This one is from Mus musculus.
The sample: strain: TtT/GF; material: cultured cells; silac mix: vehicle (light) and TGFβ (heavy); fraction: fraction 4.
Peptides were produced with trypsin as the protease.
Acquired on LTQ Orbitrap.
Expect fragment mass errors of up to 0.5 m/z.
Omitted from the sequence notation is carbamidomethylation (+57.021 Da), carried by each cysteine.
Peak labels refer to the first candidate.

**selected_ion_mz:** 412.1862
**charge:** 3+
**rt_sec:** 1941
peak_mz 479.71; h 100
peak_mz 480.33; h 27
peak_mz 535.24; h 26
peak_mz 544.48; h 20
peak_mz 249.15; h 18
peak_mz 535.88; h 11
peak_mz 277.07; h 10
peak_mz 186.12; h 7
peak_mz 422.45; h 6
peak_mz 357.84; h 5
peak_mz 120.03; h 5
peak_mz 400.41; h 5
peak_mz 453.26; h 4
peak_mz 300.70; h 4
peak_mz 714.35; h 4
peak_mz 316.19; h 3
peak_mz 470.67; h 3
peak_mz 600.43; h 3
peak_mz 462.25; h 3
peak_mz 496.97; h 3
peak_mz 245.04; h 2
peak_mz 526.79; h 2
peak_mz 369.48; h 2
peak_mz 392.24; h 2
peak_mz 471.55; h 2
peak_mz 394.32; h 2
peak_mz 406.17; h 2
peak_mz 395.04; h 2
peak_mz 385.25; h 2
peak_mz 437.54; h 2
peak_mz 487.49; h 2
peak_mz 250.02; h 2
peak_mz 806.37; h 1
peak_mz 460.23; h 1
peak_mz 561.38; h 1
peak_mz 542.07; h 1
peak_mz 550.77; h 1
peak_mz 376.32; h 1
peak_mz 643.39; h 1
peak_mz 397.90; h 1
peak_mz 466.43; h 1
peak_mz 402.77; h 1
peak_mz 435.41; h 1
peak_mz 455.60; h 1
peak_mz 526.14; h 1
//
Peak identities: 316.19 is y2 +YK[+6.0201] | 453.26 is y3 +H | 600.43 is y4 +F | 300.70 is y4(2+) | 714.35 is y5 +N | 357.84 is y5(2+) | 422.45 is y6(2+) +E | 479.71 is y7(2+) +D | 544.48 is y8(2+) +E | 277.07 is b2 +FE | 392.24 is b3 +D | 470.67 is y7-18(2+) | 535.24 is y8-18(2+) | 249.15 is a2
Peptide call: FEDENFHYK[+6.0201] 99%
PTMs: a heavy SILAC label on K9 | Formula: C51[13C]6H73N13O18 | Calculated monoisotopic mass: 1233.5398 Da | Mass error: -2.4 ppm | Matched intensity: 69% | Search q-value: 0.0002 | Protein match: Peptidyl-prolyl cis-trans isomerase D (Ppid, Q9CR16) | Neutral mass: 1233.537 Da